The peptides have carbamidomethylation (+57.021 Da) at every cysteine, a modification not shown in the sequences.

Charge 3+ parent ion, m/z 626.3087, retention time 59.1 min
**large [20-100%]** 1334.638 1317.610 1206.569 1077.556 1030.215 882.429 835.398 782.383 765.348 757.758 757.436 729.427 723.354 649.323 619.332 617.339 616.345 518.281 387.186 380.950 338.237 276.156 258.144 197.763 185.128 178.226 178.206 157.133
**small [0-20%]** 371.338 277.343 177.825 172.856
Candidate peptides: {"LAETQQEK[GG]WMLEEK": "very high, 99%"}
Modifications: a diglycine remnant of ubiquitin on K8; Elemental formula: C81H129N21O28S; Theoretical neutral mass: 1875.9037 Da; Explained intensity: 56%; Cleavages seen: 10 of 13; Source protein: GRIP1-associated protein 1 (GRIPAP1, Q4V328); Protein's organism: Homo sapiens
Peaks accounted for: 276.156 y2, 518.281 y4, 649.323 y5, 835.398 y6, 1077.556 y7, 1206.569 y8, 1334.638 y9, 782.383 y11^2, 882.429 y13^2, 185.128 b2, 258.144 y2-H2O, 387.186 y3-H2O, 1317.610 y9-NH3, 723.354 y10-NH3^2, 157.133 a2

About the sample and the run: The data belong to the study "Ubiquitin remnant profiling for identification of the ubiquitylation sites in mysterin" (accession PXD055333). Organism of origin: Homo sapiens. The digest was prepared with trypsin. Tandem mass spectra were obtained on Orbitrap Fusion Lumos by means of HCD fragmentation.